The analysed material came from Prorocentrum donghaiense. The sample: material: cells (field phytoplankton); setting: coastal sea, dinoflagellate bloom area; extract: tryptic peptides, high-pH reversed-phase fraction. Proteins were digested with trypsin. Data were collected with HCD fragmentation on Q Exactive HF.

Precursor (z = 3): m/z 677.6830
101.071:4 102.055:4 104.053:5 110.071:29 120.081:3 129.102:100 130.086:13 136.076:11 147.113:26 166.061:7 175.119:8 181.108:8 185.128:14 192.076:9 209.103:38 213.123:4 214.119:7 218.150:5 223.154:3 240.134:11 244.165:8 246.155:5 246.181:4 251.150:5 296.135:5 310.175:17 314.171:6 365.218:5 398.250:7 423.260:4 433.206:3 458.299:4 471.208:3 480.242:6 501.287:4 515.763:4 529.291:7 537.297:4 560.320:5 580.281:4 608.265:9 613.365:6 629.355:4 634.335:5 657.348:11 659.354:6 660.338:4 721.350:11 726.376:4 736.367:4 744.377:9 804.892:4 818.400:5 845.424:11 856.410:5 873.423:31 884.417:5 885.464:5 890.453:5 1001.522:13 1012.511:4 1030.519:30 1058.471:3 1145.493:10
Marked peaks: y1 (147.113); y2 (310.175); y3 (423.260); y4 (560.320); y6 (818.400); y8 (1030.519); y8(2+) (515.763); b3 (398.250); b4 (529.291); b5 (657.348); b6 (744.377); b7 (873.423); b8 (1001.522); b12(2+) (736.367); b13(2+) (804.892); y1-H2O (129.102); y1-NH3 (130.086); y8-H2O (1012.511); b6-H2O (726.376); a5 (629.355); a7 (845.424); internal-P[+15.9949]VEE (471.208); internal-P[+15.9949]VEEH (608.265); internal-P[+15.9949]VEEHL (721.350); Imm-Q (101.071); Imm-E (102.055); Imm-M (104.053); Imm-H (110.071); Imm-Y (136.076)
Possible peptides: {"RLQMQSEKP[+15.9949]VEEHLYK": "75%"}
Precursor neutral mass: 2030.027 Da